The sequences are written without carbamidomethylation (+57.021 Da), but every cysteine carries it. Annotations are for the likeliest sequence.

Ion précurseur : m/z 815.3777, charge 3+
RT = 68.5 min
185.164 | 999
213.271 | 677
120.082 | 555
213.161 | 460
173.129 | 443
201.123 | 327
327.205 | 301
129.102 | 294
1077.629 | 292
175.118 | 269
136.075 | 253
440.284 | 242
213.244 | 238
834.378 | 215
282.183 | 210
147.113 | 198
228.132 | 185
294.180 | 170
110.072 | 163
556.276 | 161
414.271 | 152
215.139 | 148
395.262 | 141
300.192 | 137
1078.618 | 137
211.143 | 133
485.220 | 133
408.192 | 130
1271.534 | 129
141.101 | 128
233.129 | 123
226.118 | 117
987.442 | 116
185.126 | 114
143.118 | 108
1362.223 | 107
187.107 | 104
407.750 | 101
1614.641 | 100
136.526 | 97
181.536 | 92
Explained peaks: 110.072 [imm. H], 120.082 [imm. F], 129.102 [y1-H2O], 136.075 [imm. Y], 147.113 [y1], 173.129 [internal SI-CO], 185.164 [a2], 187.107 [internal VS], 201.123 [internal SI], 213.161 [b2], 282.183 [b3-H2O], 294.180 [y2], 300.192 [b3], 395.262 [b4-H2O], 556.276 [y4], 1271.534 [y10]
Peptide call: IVSIEAFEHFGHENYDDFFK
ID confidence: 0.90
Modifications: none
Elemental formula: C115H154N26O34
Calculated mass: 2443.1121 Da
Precursor error: -0.3 ppm
Cleavages seen: 6 of 19
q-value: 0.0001
Taxon: Mycobacterium tuberculosis
Neutral mass: 2443.111 Da
Order taken from the database: I1-V2, I4-F10, G11-D16, D17-F18

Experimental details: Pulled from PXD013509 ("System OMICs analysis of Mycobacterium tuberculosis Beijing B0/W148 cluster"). Sample from Mycobacterium tuberculosis. Recorded for this sample: material: cells; medium: Middlebrook 7H9 with OADC; extract: whole-cell lysate, in-gel trypsin digest. Peptides were generated by digestion with trypsin. MS instrument: Q Exactive.